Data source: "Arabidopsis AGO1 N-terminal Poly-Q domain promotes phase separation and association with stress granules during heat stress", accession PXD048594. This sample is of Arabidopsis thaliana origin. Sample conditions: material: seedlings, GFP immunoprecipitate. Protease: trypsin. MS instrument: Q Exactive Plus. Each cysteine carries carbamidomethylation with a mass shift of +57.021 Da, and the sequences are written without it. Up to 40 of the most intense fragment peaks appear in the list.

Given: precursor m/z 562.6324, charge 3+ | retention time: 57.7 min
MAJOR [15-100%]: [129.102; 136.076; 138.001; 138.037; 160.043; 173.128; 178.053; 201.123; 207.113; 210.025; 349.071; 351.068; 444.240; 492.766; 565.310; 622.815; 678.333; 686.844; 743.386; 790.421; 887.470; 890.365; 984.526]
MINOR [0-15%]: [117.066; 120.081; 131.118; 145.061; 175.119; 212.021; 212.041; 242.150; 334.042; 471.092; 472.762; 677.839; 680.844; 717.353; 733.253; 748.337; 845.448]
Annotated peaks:
129.102: y1-18
173.128: a2
201.123: b2
472.762: y8^2
622.815: y11^2
677.839: y12-18^2
678.333: y12-17^2
686.844: y12^2
717.353: y6
743.386: y13^2
845.448: y7
Potential peptides: {"SLIQGQDVKEAQNQK": 0.90}
Modified residues: none
Share of listed intensity explained: 34%
Bond coverage: 6 of 14
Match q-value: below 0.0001
Observed mass: 1684.875 Da
Residues whose order the peaks leave open: S1-L2, G5-D7, E10-K15